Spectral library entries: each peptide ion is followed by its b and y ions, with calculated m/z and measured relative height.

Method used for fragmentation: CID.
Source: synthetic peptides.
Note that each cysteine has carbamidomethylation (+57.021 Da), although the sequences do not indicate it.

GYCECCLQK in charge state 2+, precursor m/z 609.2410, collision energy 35
(221.092 m/z, 3) = b2
(274.647 m/z, 1) = y4^2
(275.171 m/z, 4) = y2
(381.123 m/z, 12) = b3
(388.255 m/z, 4) = y3
(419.183 m/z, 3) = y6^2
(499.199 m/z, 100) = y7^2
(510.165 m/z, 6) = b4
(548.286 m/z, 8) = y4
(580.730 m/z, 3) = y8^2
(670.196 m/z, 5) = b5
(708.317 m/z, 20) = y5
(830.227 m/z, 3) = b6
(837.359 m/z, 31) = y6
(943.311 m/z, 10) = b7
(997.390 m/z, 17) = y7
(1071.369 m/z, 25) = b8

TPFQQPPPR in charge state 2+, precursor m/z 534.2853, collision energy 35
(175.119 m/z, 1) = y1
(199.108 m/z, 3) = b2
(233.642 m/z, 1) = y4^2
(272.172 m/z, 3) = y2
(346.176 m/z, 5) = b3
(361.701 m/z, 1) = y6^2
(369.224 m/z, 12) = y3
(435.235 m/z, 9) = y7^2
(466.277 m/z, 100) = y4
(474.235 m/z, 13) = b4
(483.761 m/z, 21) = y8^2
(594.336 m/z, 27) = y5
(602.293 m/z, 38) = b5
(699.346 m/z, 4) = b6
(722.394 m/z, 14) = y6
(796.399 m/z, 1) = b7
(869.463 m/z, 16) = y7
(893.452 m/z, 1) = b8
(966.516 m/z, 1) = y8

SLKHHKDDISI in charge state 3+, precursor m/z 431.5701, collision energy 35
(132.102 m/z, 6) = y1
(165.113 m/z, 1) = b3^2
(201.123 m/z, 3) = b2
(219.134 m/z, 10) = y2
(233.642 m/z, 1) = b4^2
(302.172 m/z, 1) = b5^2
(329.218 m/z, 1) = b3
(332.218 m/z, 1) = y3
(345.687 m/z, 1) = y6^2
(366.219 m/z, 1) = b6^2
(414.217 m/z, 8) = y7^2
(423.733 m/z, 1) = b7^2
(447.245 m/z, 1) = y4
(466.277 m/z, 1) = b4
(481.246 m/z, 11) = b8^2
(482.746 m/z, 3) = y8^2
(537.788 m/z, 34) = b9^2
(546.793 m/z, 11) = y9^2
(581.304 m/z, 100) = b10^2
(603.336 m/z, 2) = y10^2
(603.336 m/z, 2) = b5
(690.367 m/z, 1) = y6
(731.431 m/z, 1) = b6
(827.426 m/z, 1) = y7
(961.485 m/z, 1) = b8
(964.485 m/z, 1) = y8

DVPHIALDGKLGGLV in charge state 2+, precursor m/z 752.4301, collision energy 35
(215.103 m/z, 1) = b2
(231.170 m/z, 1) = y2
(288.192 m/z, 1) = y3
(312.155 m/z, 1) = b3
(322.211 m/z, 1) = y7^2
(345.213 m/z, 1) = y4
(431.227 m/z, 1) = b8^2
(436.266 m/z, 1) = y9^2
(449.214 m/z, 6) = b4
(458.297 m/z, 1) = y5
(459.738 m/z, 1) = b9^2
(523.785 m/z, 1) = b10^2
(528.327 m/z, 1) = y11^2
(562.298 m/z, 12) = b5
(580.327 m/z, 2) = b11^2
(596.856 m/z, 8) = y12^2
(608.838 m/z, 1) = b12^2
(633.336 m/z, 9) = b6
(637.349 m/z, 4) = b13^2
(643.414 m/z, 16) = y7
(645.382 m/z, 100) = y13^2
(693.891 m/z, 15) = b14^2
(694.917 m/z, 14) = y14^2
(746.420 m/z, 1) = b7
(758.441 m/z, 7) = y8
(861.446 m/z, 9) = b8
(871.525 m/z, 13) = y9
(918.468 m/z, 2) = b9
(942.562 m/z, 37) = y10
(1046.563 m/z, 3) = b10
(1055.646 m/z, 15) = y11
(1159.647 m/z, 2) = b11
(1192.705 m/z, 3) = y12
(1216.668 m/z, 1) = b12
(1273.690 m/z, 1) = b13
(1289.758 m/z, 2) = y13
(1386.774 m/z, 1) = b14

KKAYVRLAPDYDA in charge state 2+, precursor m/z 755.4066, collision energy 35
(257.197 m/z, 2) = b2
(328.234 m/z, 1) = b3
(368.145 m/z, 3) = y3
(373.737 m/z, 1) = b6^2
(430.279 m/z, 1) = b7^2
(465.798 m/z, 2) = b8^2
(483.172 m/z, 1) = y4
(491.298 m/z, 10) = b4
(510.261 m/z, 1) = y9^2
(514.324 m/z, 2) = b9^2
(571.838 m/z, 42) = b10^2
(580.225 m/z, 42) = y5
(590.366 m/z, 6) = b5
(627.312 m/z, 2) = y11^2
(651.262 m/z, 5) = y6
(653.369 m/z, 27) = b11^2
(691.359 m/z, 46) = y12^2
(710.883 m/z, 100) = b12^2
(746.467 m/z, 13) = b6
(764.346 m/z, 1) = y7
(859.551 m/z, 6) = b7
(920.447 m/z, 6) = y8
(930.588 m/z, 58) = b8
(1019.516 m/z, 5) = y9
(1027.641 m/z, 1) = b9
(1142.668 m/z, 6) = b10
(1182.579 m/z, 9) = y10
(1253.616 m/z, 26) = y11
(1305.731 m/z, 1) = b11
(1381.711 m/z, 5) = y12
(1420.758 m/z, 1) = b12

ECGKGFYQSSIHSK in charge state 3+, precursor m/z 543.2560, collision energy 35
(186.106 m/z, 5) = y3^2
(234.145 m/z, 14) = y2
(238.102 m/z, 2) = b4^2
(242.648 m/z, 2) = y4^2
(266.613 m/z, 1) = b5^2
(286.164 m/z, 5) = y5^2
(290.081 m/z, 4) = b2
(329.680 m/z, 14) = y6^2
(340.147 m/z, 1) = b6^2
(347.102 m/z, 1) = b3
(371.204 m/z, 11) = y3
(393.709 m/z, 16) = y7^2
(421.679 m/z, 5) = b7^2
(475.197 m/z, 19) = b4
(475.241 m/z, 19) = y8^2
(484.288 m/z, 21) = y4
(485.708 m/z, 10) = b8^2
(529.224 m/z, 4) = b9^2
(532.218 m/z, 85) = b5
(571.320 m/z, 34) = y5
(572.740 m/z, 12) = b10^2
(577.285 m/z, 17) = y10^2
(629.282 m/z, 4) = b11^2
(641.333 m/z, 11) = y11^2
(658.352 m/z, 100) = y6
(669.844 m/z, 30) = y12^2
(679.287 m/z, 4) = b6
(697.812 m/z, 6) = b12^2
(741.328 m/z, 12) = b13^2
(749.859 m/z, 8) = y13^2
(786.410 m/z, 16) = y7
(842.350 m/z, 6) = b7
(949.474 m/z, 2) = y8
(970.409 m/z, 1) = b8
(1057.441 m/z, 1) = b9
(1144.473 m/z, 1) = b10
(1153.564 m/z, 1) = y10
(1257.557 m/z, 1) = b11

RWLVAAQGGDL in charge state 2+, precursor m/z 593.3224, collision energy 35
(247.129 m/z, 12) = y2
(304.150 m/z, 3) = y3
(313.692 m/z, 1) = b5^2
(343.188 m/z, 15) = b2
(349.211 m/z, 4) = b6^2
(361.172 m/z, 32) = y4
(413.240 m/z, 6) = b7^2
(441.751 m/z, 6) = b8^2
(456.272 m/z, 30) = b3
(470.262 m/z, 6) = b9^2
(489.230 m/z, 45) = y5
(527.775 m/z, 100) = b10^2
(555.340 m/z, 92) = b4
(560.267 m/z, 47) = y6
(626.377 m/z, 63) = b5
(631.305 m/z, 64) = y7
(697.414 m/z, 66) = b6
(730.373 m/z, 24) = y8
(825.473 m/z, 95) = b7
(843.457 m/z, 6) = y9
(882.494 m/z, 13) = b8
(939.516 m/z, 21) = b9
(1029.536 m/z, 1) = y10
(1054.543 m/z, 15) = b10

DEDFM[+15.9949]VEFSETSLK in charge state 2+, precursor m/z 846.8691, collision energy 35
(245.077 m/z, 2) = b2
(260.197 m/z, 2) = y2
(347.229 m/z, 8) = y3
(360.104 m/z, 15) = b3
(448.277 m/z, 13) = y4
(507.172 m/z, 9) = b4
(520.269 m/z, 1) = y9^2
(577.319 m/z, 14) = y5
(593.787 m/z, 4) = y10^2
(654.208 m/z, 27) = b5
(664.351 m/z, 49) = y6
(667.321 m/z, 14) = y11^2
(724.834 m/z, 16) = y12^2
(753.276 m/z, 46) = b6
(789.356 m/z, 2) = y13^2
(811.420 m/z, 58) = y7
(882.319 m/z, 24) = b7
(940.462 m/z, 100) = y8
(1029.387 m/z, 25) = b8
(1039.531 m/z, 68) = y9
(1116.419 m/z, 10) = b9
(1186.566 m/z, 47) = y10
(1245.462 m/z, 7) = b10
(1333.634 m/z, 12) = y11
(1346.509 m/z, 8) = b11
(1433.541 m/z, 2) = b12
(1448.661 m/z, 10) = y12
(1546.625 m/z, 5) = b13
(1577.704 m/z, 1) = y13